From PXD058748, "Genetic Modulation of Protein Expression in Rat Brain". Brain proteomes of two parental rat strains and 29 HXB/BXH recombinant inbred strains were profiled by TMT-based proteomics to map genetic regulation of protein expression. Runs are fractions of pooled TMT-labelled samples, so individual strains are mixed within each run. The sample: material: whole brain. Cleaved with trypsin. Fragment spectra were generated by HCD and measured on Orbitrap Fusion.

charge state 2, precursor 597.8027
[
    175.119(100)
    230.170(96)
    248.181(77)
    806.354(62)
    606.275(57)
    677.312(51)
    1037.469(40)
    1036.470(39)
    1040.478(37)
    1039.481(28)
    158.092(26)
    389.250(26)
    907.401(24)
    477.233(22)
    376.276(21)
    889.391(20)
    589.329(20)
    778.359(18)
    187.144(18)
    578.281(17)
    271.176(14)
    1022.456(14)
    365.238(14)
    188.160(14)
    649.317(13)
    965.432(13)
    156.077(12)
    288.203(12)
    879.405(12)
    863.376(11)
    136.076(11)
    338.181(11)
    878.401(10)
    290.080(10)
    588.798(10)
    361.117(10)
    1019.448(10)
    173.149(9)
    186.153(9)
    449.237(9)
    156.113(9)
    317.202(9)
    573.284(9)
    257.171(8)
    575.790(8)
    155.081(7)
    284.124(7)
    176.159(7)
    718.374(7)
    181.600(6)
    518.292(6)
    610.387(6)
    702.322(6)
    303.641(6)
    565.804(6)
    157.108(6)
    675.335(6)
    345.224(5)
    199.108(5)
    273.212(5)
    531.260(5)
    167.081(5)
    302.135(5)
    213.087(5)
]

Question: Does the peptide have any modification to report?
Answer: Yes, list a TMT 6/10/11-plex tag on the N-terminus and carbamidomethylation on C2.

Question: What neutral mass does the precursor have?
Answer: First m/z − 1.00728, then × 2: 1193.591 Da.

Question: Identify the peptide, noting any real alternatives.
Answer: (tmt)-SC(cam)EAETLR
Match probability: 0.99

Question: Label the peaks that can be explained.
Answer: 157.108: y1-H2O+ | 158.092: y1-NH3+ | 175.119: y1+ | 230.170: intact tag | 271.176: y2-NH3+ | 284.124: internal AET-H2O | 288.203: y2+ | 290.080: internal C(cam)E | 302.135: internal AET | 317.202: b1+ | 361.117: internal C(cam)EA | 389.250: y3+ | 449.237: a2+ | 477.233: b2+ | 518.292: y4+ | 578.281: a3+ | 588.798: p-H2O++ | 589.329: y5+ | 606.275: b3+ | 649.317: a4+ | 677.312: b4+ | 718.374: y6+ | 778.359: a5+ | 806.354: b5+ | 878.401: y7+ | 879.405: a6+ | 889.391: b6-H2O+ | 907.401: b6+

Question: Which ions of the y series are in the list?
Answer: y1, y2, y3, y4, y5, y6 and y7.

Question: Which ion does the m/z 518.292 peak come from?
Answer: m/z 518.292, ion y4+, the last 4 residues (ETLR), charge 1+.

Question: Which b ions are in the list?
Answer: b1, b2, b3, b4, b5 and b6.

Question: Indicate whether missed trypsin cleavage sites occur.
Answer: No, none.